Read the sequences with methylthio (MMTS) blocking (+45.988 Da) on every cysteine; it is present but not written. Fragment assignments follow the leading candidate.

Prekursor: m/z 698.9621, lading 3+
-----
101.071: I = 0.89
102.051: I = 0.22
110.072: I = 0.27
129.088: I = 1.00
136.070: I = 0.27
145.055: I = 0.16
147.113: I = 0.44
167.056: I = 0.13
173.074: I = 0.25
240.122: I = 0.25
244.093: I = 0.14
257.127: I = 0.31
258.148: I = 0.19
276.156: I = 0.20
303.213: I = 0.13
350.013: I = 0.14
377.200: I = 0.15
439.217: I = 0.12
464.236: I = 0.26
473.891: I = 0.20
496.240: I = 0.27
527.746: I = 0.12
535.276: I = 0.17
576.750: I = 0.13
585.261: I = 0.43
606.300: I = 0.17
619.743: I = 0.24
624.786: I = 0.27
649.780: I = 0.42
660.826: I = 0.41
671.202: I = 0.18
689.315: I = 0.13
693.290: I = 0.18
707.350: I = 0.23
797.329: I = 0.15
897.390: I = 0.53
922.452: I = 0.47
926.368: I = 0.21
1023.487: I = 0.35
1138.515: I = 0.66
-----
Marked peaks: 147.113 is y1 +K | 276.156 is y2 +E | 439.217 is y3 +Y | 496.240 is y4 +G | 797.329 is y7 +GED | 926.368 is y8 +E | 527.746 is y9^2 +K | 897.390 is y15^2 | 585.261 is b10^2 | 649.780 is b11^2 +E | 258.148 is y2-H2O | 576.750 is b10-NH3^2 | 693.290 is p-NH3^3 | 110.072 is imm(H)
Likeliest peptide: DGESEKEHEKEGEDGYEK
Match confidence: fairly high
Elemental formula: C85H127N23O39; Calculated mass: 2093.8662 Da; Precursor mass error: -0.8 ppm; Matched intensity: 32%; Precursor neutral mass: 2093.864 Da; Residues whose order the peaks leave open: D1-E3, S4-E9, G12-D14

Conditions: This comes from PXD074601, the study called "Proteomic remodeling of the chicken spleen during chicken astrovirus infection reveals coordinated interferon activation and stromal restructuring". Sample source (organism): Gallus gallus. Enzyme: trypsin. Spectra from Q Exactive.